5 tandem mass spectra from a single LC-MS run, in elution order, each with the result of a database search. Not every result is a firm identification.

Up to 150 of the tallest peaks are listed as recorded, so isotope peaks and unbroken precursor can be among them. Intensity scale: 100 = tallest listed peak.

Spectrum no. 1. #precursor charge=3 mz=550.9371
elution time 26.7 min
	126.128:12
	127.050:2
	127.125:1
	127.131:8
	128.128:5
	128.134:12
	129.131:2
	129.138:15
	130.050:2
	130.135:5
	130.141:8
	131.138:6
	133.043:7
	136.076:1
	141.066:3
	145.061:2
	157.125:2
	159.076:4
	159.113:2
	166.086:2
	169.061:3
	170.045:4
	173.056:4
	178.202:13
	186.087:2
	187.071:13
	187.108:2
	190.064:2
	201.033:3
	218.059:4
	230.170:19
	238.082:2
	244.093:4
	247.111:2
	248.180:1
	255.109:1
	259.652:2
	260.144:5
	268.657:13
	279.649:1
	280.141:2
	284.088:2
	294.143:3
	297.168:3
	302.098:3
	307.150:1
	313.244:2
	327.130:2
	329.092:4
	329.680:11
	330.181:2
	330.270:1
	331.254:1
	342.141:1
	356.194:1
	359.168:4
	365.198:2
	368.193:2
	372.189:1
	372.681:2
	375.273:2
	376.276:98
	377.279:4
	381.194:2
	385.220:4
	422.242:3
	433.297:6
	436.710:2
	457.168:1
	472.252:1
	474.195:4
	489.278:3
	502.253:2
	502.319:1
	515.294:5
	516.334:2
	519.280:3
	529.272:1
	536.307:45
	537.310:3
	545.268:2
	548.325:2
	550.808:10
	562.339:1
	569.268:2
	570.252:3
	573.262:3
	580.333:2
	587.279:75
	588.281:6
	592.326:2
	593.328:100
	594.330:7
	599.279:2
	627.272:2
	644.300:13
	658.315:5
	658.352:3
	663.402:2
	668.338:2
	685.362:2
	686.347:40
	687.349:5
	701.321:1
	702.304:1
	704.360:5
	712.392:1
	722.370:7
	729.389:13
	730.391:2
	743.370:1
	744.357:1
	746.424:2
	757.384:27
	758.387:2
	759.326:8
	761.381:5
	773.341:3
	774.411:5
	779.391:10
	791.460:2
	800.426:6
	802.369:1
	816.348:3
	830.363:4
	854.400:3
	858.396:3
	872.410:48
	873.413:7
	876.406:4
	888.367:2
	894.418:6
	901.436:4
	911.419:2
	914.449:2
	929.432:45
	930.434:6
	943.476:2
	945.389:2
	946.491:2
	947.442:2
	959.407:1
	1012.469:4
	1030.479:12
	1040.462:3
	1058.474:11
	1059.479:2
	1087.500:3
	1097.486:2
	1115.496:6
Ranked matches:
1) LDRSDVADGEGC[+57.0215]K[+229.1629]	very high
Modified residues: carbamidomethylation on C12 and a TMT 6/10/11-plex tag on K13 | Molecular formula: C63[13C]4H112N19[15N]O26S | Theoretical neutral mass: 1649.7882 Da | Bond coverage: 10 of 12 | Stretches of unproven order: L1-R3
Peak assignments: 593.328 [y3], 376.276 [y1], 587.279 [b5], 872.410 [b8], 536.307 [y2], 929.432 [b9], 686.347 [b6], 757.384 [b7], 230.170 [intact tag], 129.138 [reporter], 268.657 [y2++], 729.389 [a7], 187.071 [AD internal], 128.134 [reporter], 126.128 [reporter], 1030.479 [a10], 1058.474 [b10], 779.391 [y5], 127.131 [reporter], 130.141 [reporter], 722.370 [y4], 594.330 [y3 M+1], 873.413 [b8 M+1], 133.043 [C(cam) immonium], 588.281 [b5 M+1], 894.418 [y6], 930.434 [b9 M+1], 131.138 [reporter], 1115.496 [b11], 130.135 [reporter], 687.349 [b6 M+1], 128.128 [reporter], 260.144 [y2-NH3++], 704.360 [y4-H2O], 761.381 [y5-H2O], 377.279 [y1 M+1], 474.195 [DRSD internal], 173.056 [DG internal], 901.436 [a9], 359.168 [DRS internal], 244.093 [ADG internal], 218.059 [GC[+57.0215] internal], 159.076 [AD-CO internal], 385.220 [b3], 876.406 [y6-H2O], 570.252 [b5-NH3], 302.098 [DGE internal], 854.400 [b8-H2O], 297.168 [y3++], 519.280 [y2-NH3], 1040.462 [b10-H2O], 294.143 [b5++], 537.310 [y2 M+1], 1087.500 [a11], 658.352 [a6], 284.088 [DGE-H2O internal], 758.387 [b7 M+1], 569.268 [b5-H2O], 381.194 [y5-H2O++], 368.193 [b3-NH3], 668.338 [b6-H2O], 1097.486 [b11-H2O], 436.710 [b8++], 129.131 [reporter], 145.061 [DG-CO internal], 911.419 [b9-H2O], 190.064 [GC[+57.0215]-CO internal], 1059.479 [b10 M+1], 947.442 [y7-H2O], 730.391 [a7 M+1], 127.125 [reporter], 472.252 [b4]

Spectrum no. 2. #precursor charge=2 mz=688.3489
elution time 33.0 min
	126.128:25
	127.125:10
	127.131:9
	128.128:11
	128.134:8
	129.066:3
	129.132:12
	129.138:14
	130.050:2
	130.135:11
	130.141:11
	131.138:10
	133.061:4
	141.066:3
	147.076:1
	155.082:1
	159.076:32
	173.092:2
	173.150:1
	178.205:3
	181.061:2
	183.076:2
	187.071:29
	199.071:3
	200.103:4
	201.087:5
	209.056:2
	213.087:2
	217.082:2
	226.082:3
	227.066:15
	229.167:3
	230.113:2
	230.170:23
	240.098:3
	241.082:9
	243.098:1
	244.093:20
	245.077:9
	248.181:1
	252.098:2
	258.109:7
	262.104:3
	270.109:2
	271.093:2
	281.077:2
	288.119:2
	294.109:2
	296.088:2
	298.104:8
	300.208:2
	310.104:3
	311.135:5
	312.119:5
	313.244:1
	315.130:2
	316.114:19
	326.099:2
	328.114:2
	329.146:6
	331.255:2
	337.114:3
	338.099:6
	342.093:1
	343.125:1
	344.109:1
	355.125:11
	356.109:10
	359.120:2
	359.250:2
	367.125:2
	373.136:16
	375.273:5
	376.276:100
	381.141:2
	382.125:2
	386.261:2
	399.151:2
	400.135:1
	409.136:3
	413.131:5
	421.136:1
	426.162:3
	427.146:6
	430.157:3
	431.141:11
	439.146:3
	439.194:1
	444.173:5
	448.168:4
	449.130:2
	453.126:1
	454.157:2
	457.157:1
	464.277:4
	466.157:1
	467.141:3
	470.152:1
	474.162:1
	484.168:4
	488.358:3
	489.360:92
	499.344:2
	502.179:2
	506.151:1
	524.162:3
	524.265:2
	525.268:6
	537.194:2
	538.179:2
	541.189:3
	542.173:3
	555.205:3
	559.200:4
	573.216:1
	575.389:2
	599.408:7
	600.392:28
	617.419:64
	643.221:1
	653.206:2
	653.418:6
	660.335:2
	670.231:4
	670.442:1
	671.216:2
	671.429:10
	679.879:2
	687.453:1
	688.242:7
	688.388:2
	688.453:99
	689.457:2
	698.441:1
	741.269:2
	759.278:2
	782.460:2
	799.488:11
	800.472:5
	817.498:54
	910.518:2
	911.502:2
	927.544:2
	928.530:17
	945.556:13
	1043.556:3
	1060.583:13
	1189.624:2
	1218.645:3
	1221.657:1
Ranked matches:
1) DAEDQEAQLK[+229.1629]	very high
Modified residues: a TMT 6/10/11-plex tag on K10 | Molecular formula: C54[13C]4H95N14[15N]O23 | Theoretical neutral mass: 1374.6830 Da | Bond coverage: 7 of 9 | Stretches of unproven order: D1-A2, E6-A7
Peak assignments: 376.276 [y1], 489.360 [y2], 617.419 [y3], 817.498 [y5], 159.076 [a2], 187.071 [b2], 600.392 [y3-NH3], 126.128 [reporter], 230.170 [intact tag], 244.093 [DQ internal], 316.114 [b3], 928.530 [y6-NH3], 373.136 [EDQ internal], 227.066 [ED-H2O internal], 129.138 [reporter], 1060.583 [y7], 945.556 [y6], 129.132 [reporter], 128.128 [reporter], 431.141 [b4], 130.141 [reporter], 355.125 [EDQ-H2O internal], 799.488 [y5-H2O], 130.135 [reporter], 671.429 [y4-NH3], 127.125 [reporter], 131.138 [reporter], 127.131 [reporter], 245.077 [ED internal], 298.104 [b3-H2O], 128.134 [reporter], 258.109 [QE internal], 599.408 [y3-H2O], 329.146 [QEA internal], 413.131 [b4-H2O], 800.472 [y5-NH3], 201.087 [AE internal], 311.135 [QEA-H2O internal], 444.173 [AEDQ internal], 200.103 [AQ internal], 559.200 [b5], 670.231 [b6-H2O], 464.277 [y6-H2O++], 542.173 [b5-NH3], 541.189 [b5-H2O], 240.098 [QE-H2O internal], 1043.556 [y7-NH3], 927.544 [y6-H2O], 502.179 [EDQE internal], 359.250 [y1-NH3], 183.076 [AE-H2O internal], 230.113 [QE-CO internal], 288.119 [a3], 173.092 [AE-CO internal], 759.278 [b7], 217.082 [ED-CO internal], 1189.624 [y8], 671.216 [b6-NH3], 741.269 [b7-H2O], 670.442 [y4-H2O]

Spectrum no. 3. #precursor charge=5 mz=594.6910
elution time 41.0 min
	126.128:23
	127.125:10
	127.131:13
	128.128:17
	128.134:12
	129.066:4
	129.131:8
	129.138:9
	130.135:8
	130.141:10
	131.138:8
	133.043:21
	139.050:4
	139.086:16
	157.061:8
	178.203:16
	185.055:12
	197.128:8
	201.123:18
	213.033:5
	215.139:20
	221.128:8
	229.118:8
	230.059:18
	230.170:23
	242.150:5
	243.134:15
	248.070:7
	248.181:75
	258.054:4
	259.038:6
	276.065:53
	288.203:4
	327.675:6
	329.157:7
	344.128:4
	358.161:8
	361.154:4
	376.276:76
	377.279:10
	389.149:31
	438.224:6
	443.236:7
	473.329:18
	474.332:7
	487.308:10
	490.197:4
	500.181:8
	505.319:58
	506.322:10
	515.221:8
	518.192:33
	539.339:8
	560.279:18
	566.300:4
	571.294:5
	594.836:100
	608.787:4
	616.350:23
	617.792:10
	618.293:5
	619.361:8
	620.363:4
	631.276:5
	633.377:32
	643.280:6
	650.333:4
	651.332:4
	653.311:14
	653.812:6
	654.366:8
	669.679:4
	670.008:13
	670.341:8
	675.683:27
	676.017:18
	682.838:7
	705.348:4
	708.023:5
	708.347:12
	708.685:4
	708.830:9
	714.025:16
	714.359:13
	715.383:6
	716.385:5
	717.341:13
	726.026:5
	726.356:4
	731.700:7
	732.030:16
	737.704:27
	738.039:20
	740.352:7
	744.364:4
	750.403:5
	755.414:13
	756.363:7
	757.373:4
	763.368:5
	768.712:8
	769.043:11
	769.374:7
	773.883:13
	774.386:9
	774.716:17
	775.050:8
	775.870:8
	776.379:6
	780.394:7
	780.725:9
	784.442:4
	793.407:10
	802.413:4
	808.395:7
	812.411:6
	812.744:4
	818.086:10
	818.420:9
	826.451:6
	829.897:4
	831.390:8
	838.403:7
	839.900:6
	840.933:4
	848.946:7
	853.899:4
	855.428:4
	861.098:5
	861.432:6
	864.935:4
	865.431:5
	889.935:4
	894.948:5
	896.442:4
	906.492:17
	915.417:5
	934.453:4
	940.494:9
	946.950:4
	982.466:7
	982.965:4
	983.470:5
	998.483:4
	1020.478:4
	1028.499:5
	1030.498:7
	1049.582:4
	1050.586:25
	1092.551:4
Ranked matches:
1) [+229.1629]-C[+57.0215]DLEIQAN[+0.9840]GRDHHTADLC[+57.0215]QEK[+229.1629]	moderate
Peak assignments: 376.276 [y1], 505.319 [y2], 633.377 [y3], 230.170 [intact tag], 616.350 [y3-NH3], 126.128 [reporter], 133.043 [C(cam) immonium], 128.128 [reporter], 906.492 [y5], 127.131 [reporter], 128.134 [reporter], 506.322 [y2 M+1], 377.279 [y1 M+1], 127.125 [reporter], 487.308 [y2-H2O], 793.407 [y4], 130.141 [reporter], 129.138 [reporter], 129.131 [reporter], 130.135 [reporter], 131.138 [reporter], 982.466 [y15-H2O++], 983.470 [y15-H2O++ M+2], 1092.551 [y7], 946.950 [y14-H2O++], 982.965 [y15-H2O++ M+1]

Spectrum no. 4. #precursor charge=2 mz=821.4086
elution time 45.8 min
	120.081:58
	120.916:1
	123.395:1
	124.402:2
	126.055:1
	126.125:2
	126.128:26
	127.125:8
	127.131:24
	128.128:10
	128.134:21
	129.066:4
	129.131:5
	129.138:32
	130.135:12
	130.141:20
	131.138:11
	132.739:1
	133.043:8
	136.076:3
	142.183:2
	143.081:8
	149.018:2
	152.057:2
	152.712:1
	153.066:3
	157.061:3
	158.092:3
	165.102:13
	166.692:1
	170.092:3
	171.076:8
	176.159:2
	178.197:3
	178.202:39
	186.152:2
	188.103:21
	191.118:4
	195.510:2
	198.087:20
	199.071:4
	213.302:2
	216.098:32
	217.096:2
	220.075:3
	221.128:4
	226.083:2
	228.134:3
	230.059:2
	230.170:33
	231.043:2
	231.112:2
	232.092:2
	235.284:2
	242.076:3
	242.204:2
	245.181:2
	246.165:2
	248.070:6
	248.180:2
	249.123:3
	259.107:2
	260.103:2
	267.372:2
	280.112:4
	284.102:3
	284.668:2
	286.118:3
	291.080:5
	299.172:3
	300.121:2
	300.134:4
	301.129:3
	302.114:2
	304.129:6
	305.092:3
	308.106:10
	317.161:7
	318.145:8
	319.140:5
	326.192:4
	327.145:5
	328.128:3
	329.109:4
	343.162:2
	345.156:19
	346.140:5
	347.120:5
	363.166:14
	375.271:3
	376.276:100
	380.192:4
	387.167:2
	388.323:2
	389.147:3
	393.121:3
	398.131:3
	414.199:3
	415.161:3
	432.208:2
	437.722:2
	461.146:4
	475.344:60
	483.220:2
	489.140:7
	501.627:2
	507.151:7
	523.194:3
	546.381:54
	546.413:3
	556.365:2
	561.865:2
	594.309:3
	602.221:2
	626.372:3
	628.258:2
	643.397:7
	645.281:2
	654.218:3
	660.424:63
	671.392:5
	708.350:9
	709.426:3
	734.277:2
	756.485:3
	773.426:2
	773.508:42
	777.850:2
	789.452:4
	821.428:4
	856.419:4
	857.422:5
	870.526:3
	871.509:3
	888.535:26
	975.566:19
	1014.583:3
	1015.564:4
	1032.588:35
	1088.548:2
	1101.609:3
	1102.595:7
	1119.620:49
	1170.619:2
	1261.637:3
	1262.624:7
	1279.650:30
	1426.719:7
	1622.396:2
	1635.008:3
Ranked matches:
1) NTFC[+57.0215]SGSDLNAVK[+229.1629]	very high
Modified residues: carbamidomethylation on C4 and a TMT 6/10/11-plex tag on K13 | Molecular formula: C66[13C]4H113N18[15N]O24S | Theoretical neutral mass: 1640.8031 Da | Bond coverage: 11 of 12 | Stretches of unproven order: N1-T2
Peak assignments: 376.276 [y1], 660.424 [y4], 475.344 [y2], 120.081 [F immonium], 546.381 [y3], 1119.620 [y9], 773.508 [y5], 1032.588 [y8], 230.170 [intact tag], 129.138 [reporter], 216.098 [b2], 1279.650 [y10], 126.128 [reporter], 888.535 [y6], 127.131 [reporter], 188.103 [a2], 128.134 [reporter], 198.087 [b2-H2O], 130.141 [reporter], 345.156 [b3-H2O], 975.566 [y7], 363.166 [b3], 130.135 [reporter], 131.138 [reporter], 308.106 [FC[+57.0215] internal], 128.128 [reporter], 127.125 [reporter], 133.043 [C(cam) immonium], 1262.624 [y10-NH3], 1102.595 [y9-NH3], 643.397 [y4-NH3], 1426.719 [y11], 248.070 [C[+57.0215]S internal], 347.120 [SGSD internal], 346.140 [b3-NH3], 129.131 [reporter], 221.128 [TF-CO internal], 199.071 [b2-NH3], 1015.564 [y8-NH3], 280.112 [FC[+57.0215]-CO internal], 1101.609 [y9-H2O], 1261.637 [y10-H2O], 249.123 [TF internal], 756.485 [y5-NH3], 1014.583 [y8-H2O], 523.194 [b4], 220.075 [C[+57.0215]S-CO internal], 414.199 [DLNA internal], 228.134 [LN internal], 871.509 [y6-NH3], 305.092 [C[+57.0215]SG internal], 299.172 [LNA internal], 870.526 [y6-H2O], 230.059 [C[+57.0215]S-H2O internal], 343.162 [DLN internal], 232.092 [SGS internal], 231.112 [TF-H2O internal], 126.125 [reporter]

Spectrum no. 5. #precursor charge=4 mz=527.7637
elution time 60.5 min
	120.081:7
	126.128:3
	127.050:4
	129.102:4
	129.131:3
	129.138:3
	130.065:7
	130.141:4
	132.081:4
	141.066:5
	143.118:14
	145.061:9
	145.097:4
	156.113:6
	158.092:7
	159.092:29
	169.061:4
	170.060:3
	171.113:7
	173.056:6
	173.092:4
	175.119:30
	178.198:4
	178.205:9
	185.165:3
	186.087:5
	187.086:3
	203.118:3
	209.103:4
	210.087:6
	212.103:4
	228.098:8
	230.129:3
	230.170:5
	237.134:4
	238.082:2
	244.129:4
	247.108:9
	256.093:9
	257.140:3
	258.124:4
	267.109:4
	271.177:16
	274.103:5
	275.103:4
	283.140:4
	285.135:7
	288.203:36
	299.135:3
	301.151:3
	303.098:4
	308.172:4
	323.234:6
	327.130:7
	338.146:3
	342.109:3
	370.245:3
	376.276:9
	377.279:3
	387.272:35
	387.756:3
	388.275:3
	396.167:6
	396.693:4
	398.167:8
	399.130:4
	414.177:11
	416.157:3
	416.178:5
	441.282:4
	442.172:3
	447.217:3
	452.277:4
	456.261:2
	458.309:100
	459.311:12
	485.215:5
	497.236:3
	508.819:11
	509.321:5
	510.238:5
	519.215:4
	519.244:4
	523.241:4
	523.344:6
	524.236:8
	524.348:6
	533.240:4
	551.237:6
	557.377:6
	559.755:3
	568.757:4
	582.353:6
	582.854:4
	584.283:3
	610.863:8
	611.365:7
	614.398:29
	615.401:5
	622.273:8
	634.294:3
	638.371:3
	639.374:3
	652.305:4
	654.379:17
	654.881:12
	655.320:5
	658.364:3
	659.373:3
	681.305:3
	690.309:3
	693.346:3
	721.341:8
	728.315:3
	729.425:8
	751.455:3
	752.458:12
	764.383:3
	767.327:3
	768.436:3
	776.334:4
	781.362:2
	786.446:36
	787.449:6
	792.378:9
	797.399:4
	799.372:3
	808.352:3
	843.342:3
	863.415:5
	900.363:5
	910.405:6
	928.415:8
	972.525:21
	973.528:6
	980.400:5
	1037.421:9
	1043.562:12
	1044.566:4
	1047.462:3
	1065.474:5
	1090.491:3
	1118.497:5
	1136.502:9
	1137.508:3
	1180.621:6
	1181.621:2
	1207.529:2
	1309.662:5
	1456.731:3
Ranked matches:
1) DGTAAVHFEHAWGDGVAVLR	very high
Modified residues: none | Molecular formula: C94H138N28O28 | Theoretical neutral mass: 2107.0235 Da | Bond coverage: 17 of 19 | Stretches of unproven order: D1-G2
Peak assignments: 458.309 [y4], 786.446 [y8], 288.203 [y2], 387.272 [y3], 175.119 [y1], 159.092 [W immonium], 614.398 [y6], 972.525 [y9], 271.177 [y2-NH3], 143.118 [AV-CO internal], 1043.562 [y10], 459.311 [y4 M+1], 414.177 [HFE internal], 1136.502 [b11], 256.093 [b3-H2O], 145.061 [a2], 729.425 [y7], 928.415 [b9], 524.236 [b10-H2O++], 398.167 [b5-H2O], 120.081 [F immonium], 327.130 [b4-H2O], 171.113 [AV internal], 158.092 [y1-NH3], 285.135 [HF internal], 787.449 [y8 M+1], 396.167 [HFE-H2O internal], 1180.621 [y11], 551.237 [HFEH internal], 973.528 [y9 M+1], 173.056 [b2], 910.405 [b9-H2O], 557.377 [y5], 615.401 [y6 M+1], 274.103 [b3], 1065.474 [b10], 485.215 [FEHA internal], 1309.662 [y12], 416.178 [b5], 1118.497 [b11-H2O], 533.240 [b10++], 797.399 [y14++], 441.282 [y4-NH3], 652.305 [b7], 267.109 [EH internal], 776.334 [b15++], 145.097 [TA-CO internal], 244.129 [TAA internal], 308.172 [AVH internal], 130.141 [reporter], 173.092 [TA internal], 568.757 [b11++], 258.124 [AW internal], 209.103 [HA internal], 237.134 [VH internal], 1044.566 [y10 M+1], 497.236 [b6-H2O], 1137.508 [b11 M+1], 559.755 [b11-H2O++], 690.309 [b13++], 257.140 [HF-CO internal], 126.128 [reporter], 1047.462 [b10-H2O], 634.294 [b7-H2O], 230.129 [AW-CO internal], 799.372 [b8], 1456.731 [y13], 388.275 [y3 M+1], 129.138 [reporter], 370.245 [y3-NH3], 768.436 [y8-H2O], 338.146 [EHA internal], 301.151 [GTAA internal], 129.131 [reporter], 681.305 [b13-H2O++], 416.157 [WGDG internal], 767.327 [b15-H2O++], 781.362 [b8-H2O], 1181.621 [y11 M+1]

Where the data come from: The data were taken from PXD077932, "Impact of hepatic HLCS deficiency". Derived from Mus musculus. The sample: run type: fraction series; material: liver; genotype: Hlcs floxed; time: 24 h fasted; tmt mix: eGFP-injected control and iCre-injected Hlcs liver knockout; fraction: 20. Digested with trypsin. Which instrument and fragmentation? Orbitrap Fusion Lumos and HCD.